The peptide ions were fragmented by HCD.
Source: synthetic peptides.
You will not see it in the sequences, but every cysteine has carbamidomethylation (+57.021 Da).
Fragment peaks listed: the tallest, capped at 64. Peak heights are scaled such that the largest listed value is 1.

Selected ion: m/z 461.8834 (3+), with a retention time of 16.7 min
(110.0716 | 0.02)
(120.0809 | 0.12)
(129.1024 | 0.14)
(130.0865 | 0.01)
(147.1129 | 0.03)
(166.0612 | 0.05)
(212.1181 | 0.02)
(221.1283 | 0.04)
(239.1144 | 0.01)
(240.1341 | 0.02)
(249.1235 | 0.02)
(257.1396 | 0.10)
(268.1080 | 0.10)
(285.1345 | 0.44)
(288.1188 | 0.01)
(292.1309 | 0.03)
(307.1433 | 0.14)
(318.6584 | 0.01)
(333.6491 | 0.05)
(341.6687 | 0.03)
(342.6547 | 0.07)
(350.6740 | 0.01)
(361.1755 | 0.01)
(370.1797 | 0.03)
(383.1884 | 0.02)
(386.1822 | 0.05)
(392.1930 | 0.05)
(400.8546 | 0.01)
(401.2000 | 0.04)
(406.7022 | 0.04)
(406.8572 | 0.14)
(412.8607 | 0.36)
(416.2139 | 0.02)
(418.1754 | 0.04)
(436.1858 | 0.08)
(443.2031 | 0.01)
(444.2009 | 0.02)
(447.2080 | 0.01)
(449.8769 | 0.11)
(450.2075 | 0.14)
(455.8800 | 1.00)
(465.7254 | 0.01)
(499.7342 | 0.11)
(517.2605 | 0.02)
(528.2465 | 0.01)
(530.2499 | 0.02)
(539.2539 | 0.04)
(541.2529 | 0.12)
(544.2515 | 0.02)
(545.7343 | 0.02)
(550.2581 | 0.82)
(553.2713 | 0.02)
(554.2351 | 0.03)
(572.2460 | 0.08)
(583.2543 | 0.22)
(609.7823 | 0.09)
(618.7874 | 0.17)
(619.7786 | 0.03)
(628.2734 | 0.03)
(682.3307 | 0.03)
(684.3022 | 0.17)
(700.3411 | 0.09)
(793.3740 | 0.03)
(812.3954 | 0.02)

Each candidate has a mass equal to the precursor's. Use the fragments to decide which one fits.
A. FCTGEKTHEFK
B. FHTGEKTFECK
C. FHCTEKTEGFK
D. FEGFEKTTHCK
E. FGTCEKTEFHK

It is B, FHTGEKTFECK.

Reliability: 0.99
Matched peaks: H immonium at 110.0716, F immonium at 120.0809, y1-H2O at 129.1024, y1-NH3 at 130.0865, y1 at 147.1129, internal TF-CO at 221.1283, internal HT at 239.1144, internal TF at 249.1235, a2 at 257.1396, b2 at 285.1345, internal TGE at 288.1188, y4++ at 292.1309, y2 at 307.1433, y5-H2O++ at 333.6491, b6-H2O++ at 341.6687, y5++ at 342.6547, b6++ at 350.6740, b3 at 386.1822, b7-H2O++ at 392.1930, b7++ at 401.2000, y6++ at 406.7022, y10+++ at 412.8607, internal TGEK at 416.2139, y3-H2O at 418.1754, y3 at 436.1858, b4 at 443.2031, precursor-H2O+++ at 455.8800, b8-H2O++ at 465.7254, y8++ at 499.7342, b9-H2O++ at 530.2499, b9++ at 539.2539, y9-H2O++ at 541.2529, a5 at 544.2515, y9++ at 550.2581, b5-H2O at 554.2351, b5 at 572.2460, y4 at 583.2543, y10-H2O++ at 609.7823, y10++ at 618.7874, b6-H2O at 682.3307, y5 at 684.3022, b6 at 700.3411, y6 at 812.3954